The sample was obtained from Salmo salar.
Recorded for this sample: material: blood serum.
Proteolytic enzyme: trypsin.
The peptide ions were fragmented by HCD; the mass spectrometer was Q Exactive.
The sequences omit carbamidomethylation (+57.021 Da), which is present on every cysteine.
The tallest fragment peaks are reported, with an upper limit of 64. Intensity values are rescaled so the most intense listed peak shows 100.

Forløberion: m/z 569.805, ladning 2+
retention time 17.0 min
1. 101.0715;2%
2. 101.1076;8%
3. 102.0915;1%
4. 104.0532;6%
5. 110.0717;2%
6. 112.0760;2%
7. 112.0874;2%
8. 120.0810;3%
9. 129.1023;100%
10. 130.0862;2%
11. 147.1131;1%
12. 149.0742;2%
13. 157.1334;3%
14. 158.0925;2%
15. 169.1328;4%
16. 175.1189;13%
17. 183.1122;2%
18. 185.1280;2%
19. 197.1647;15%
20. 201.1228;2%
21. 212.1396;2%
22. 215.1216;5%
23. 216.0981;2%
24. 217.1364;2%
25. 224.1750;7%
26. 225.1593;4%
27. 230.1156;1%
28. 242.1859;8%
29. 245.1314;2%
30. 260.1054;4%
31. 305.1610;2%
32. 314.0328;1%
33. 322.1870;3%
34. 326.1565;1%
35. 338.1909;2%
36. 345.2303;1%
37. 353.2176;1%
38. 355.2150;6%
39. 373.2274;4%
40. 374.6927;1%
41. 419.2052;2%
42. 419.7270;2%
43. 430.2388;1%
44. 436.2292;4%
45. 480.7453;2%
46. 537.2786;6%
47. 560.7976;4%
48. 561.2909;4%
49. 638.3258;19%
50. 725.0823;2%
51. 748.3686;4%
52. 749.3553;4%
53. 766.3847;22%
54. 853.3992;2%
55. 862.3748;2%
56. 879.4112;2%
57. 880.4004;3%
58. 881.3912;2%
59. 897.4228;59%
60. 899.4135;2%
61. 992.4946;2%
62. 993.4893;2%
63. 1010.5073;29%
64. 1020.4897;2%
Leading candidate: KLMQTTNFR
Reliability: 99%
Competing matches: none in contention
Modifications: none
Chemical formula: C49H83N15O14S
Explained intensity: 60%
Cleavages seen: 8 of 8
From protein: Glycerol-3-phosphate dehydrogenase [NAD(+)] (LOC100136539, Q98SJ9)
Peak labels: 101.0715 imm Q, 101.1076 a1, 104.0532 imm M, 112.0874 imm R-NH3, 120.0810 imm F, 158.0925 y1-NH3, 175.1189 y1, 216.0981 internal TN, 217.1364 internal LM-CO, 224.1750 b2-H2O, 225.1593 b2-NH3, 230.1156 internal QT, 242.1859 b2, 245.1314 internal LM, 260.1054 internal MQ, 305.1610 y2-NH3, 322.1870 y2, 345.2303 a3, 355.2150 b3-H2O, 373.2274 b3, 374.6927 y6-H2O 2+, 419.2052 y3-NH3, 436.2292 y3, 537.2786 y4, 560.7976 parent-H2O 2+, 561.2909 parent-NH3 2+, 638.3258 y5, 748.3686 y6-H2O, 749.3553 y6-NH3, 766.3847 y6, 879.4112 y7-H2O, 880.4004 y7-NH3, 897.4228 y7, 992.4946 y8-H2O, 993.4893 y8-NH3, 1010.5073 y8